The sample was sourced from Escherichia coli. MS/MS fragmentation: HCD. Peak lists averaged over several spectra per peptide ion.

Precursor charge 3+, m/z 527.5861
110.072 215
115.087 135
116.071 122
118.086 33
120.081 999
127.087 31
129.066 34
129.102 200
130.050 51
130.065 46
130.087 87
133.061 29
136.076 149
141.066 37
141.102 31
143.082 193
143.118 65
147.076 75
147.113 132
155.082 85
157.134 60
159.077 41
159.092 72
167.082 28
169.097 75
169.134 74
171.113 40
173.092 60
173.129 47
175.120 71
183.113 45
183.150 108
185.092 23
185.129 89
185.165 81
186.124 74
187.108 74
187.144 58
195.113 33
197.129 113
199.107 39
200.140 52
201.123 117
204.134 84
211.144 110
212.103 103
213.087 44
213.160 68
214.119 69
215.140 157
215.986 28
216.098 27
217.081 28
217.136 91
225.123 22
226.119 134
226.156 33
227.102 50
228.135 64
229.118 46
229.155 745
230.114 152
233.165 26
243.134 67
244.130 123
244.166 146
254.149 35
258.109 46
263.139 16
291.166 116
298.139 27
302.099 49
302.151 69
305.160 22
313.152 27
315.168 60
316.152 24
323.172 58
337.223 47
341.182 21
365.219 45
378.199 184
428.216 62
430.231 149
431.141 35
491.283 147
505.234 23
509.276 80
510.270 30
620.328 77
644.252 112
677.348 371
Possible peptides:
1. AAAEADDIFGELSSGK (confidence 99%)
Modified residues: none; Calculated monoisotopic mass: 1579.7366 Da; Explained intensity: 37%; From protein: Tol-Pal system protein TolA (tolA, P19934); Residues: 290-305; Taxon: Escherichia coli; Residues the ladder does not order: E4-D7, I8-F9
Fragment assignments:
ion	m/z
a2	115.087
immonium F	120.081
y1-H2O	129.102
y1-NH3	130.087
b2	143.082
y1	147.113
a3	186.124
y2-NH3	187.108
y2	204.134
b3	214.119
y3	291.166
internal ADD	302.099
y6-NH3 2+	302.151
y4	378.199
internal EADD	431.141
y5	491.283
y6	620.328
b7	644.252
y7	677.348